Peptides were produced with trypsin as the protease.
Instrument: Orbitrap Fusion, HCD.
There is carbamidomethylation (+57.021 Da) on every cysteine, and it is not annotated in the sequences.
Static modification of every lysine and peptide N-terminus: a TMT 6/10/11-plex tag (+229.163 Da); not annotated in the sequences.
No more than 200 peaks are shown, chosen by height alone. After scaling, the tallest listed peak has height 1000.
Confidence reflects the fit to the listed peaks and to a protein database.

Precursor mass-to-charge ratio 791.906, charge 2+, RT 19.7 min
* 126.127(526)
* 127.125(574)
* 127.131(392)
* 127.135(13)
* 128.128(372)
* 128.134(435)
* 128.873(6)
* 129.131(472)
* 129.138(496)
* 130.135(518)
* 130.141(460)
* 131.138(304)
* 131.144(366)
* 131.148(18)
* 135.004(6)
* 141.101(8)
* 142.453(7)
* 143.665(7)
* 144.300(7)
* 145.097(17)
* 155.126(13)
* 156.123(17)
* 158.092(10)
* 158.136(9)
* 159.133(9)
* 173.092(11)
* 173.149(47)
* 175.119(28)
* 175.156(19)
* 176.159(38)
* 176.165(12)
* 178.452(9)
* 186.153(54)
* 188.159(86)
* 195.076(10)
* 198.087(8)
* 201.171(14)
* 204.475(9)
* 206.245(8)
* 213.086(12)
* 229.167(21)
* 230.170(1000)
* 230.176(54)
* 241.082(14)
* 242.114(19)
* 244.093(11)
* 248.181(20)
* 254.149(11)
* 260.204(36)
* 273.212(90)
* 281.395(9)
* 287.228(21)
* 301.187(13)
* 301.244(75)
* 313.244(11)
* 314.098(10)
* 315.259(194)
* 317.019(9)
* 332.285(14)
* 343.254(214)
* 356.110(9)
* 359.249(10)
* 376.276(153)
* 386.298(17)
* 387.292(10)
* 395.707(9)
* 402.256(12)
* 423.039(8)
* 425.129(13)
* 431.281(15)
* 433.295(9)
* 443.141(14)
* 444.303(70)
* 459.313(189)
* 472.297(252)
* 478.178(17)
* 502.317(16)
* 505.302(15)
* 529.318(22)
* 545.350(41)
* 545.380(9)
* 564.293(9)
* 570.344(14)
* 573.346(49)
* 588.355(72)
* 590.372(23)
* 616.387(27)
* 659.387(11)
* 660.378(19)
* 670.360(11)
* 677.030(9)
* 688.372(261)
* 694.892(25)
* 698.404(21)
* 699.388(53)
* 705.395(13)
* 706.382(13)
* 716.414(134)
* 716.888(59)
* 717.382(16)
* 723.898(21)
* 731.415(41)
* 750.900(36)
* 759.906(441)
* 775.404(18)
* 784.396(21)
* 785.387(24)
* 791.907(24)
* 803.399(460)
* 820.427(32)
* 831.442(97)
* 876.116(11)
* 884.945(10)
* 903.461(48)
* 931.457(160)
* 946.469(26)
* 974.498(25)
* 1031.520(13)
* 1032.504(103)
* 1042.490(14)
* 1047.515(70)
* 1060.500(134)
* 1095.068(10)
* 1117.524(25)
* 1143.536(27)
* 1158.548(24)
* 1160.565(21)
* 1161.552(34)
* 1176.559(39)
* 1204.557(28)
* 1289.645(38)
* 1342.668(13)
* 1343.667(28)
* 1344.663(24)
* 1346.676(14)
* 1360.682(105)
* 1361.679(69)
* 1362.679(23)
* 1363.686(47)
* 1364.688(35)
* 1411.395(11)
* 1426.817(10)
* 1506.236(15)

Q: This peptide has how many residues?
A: 9 residues in total.

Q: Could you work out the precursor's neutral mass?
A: Computed: 1581.797 Da. Method: (m/z − 1.00728) × 2.

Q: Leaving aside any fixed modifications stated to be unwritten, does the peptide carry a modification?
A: Yes, this peptide has oxidation on M8.

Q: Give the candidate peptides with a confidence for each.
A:
  LETDDQEM[+15.9949]K, probability 99%

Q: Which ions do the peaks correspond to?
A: 230.17 (intact tag), 127.13 (tag reporter), 126.13 (tag reporter), 130.14 (tag reporter), 129.14 (tag reporter), 129.13 (tag reporter), 130.14 (tag reporter), 803.40 (b5), 759.91 (precursor-CH4SO^2+), 128.13 (tag reporter), 127.13 (tag reporter), 128.13 (tag reporter), 131.14 (tag reporter), 131.14 (tag reporter), 688.37 (b4), 472.30 (b2), 343.25 (b1), 315.26 (a1), 459.31 (y2-CH4SO), 931.46 (b6), 376.28 (y1), 716.41 (y4-CH4SO), 1060.50 (b7), 1032.50 (a7), 831.44 (y5-CH4SO), 588.36 (y3-CH4SO), 1047.52 (y7-CH4SO), 444.30 (a2), 573.35 (b3), 903.46 (a6), 545.35 (a3), 1176.56 (y8-CH4SO), 1143.54 (b8-CH4SO), 946.47 (y6-CH4SO), 791.91 (precursor^2+), 785.39 (b5-H2O), 660.38 (a4), 775.40 (a5), 131.15 (tag reporter), 505.30 (y2-H2O), 1042.49 (b7-H2O), 127.14 (tag reporter), 670.36 (b4-H2O), 359.25 (y1-NH3)